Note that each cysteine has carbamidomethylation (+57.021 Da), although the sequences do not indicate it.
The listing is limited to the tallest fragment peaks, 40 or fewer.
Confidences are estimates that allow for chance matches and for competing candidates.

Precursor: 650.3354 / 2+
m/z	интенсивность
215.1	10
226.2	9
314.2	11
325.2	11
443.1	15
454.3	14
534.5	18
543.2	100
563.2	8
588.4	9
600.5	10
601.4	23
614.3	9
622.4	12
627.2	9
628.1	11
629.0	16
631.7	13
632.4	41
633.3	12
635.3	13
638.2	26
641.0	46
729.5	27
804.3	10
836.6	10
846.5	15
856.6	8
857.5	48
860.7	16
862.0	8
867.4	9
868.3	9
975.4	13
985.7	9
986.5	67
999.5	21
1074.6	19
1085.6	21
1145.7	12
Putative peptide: DVVEQQFEVAK[Label:13C(6)15N(2)]
Probability correct: 99%
Bonds covered: 9 of 10
Protein match: Fructose-bisphosphate aldolase class 1 (fda, A6QK93)
Protein's organism: Staphylococcus aureus
Measured neutral mass: 1298.656 Da
What each peak is:
215.1  b2
226.2  y2
314.2  b3
325.2  y3
443.1  b4
454.3  y4
543.2  y9(2+)
601.4  y5
641.0  p-H2O(2+)
729.5  y6
846.5  b7
857.5  y7
975.4  b8
986.5  y8
1074.6  b9
1085.6  y9
1145.7  b10

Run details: organism=Staphylococcus aureus subsp. aureus str. Newman. Proteolysis was carried out with trypsin. Fragmentation by CID. Fragment masses are of low resolution, good to about 0.5 m/z.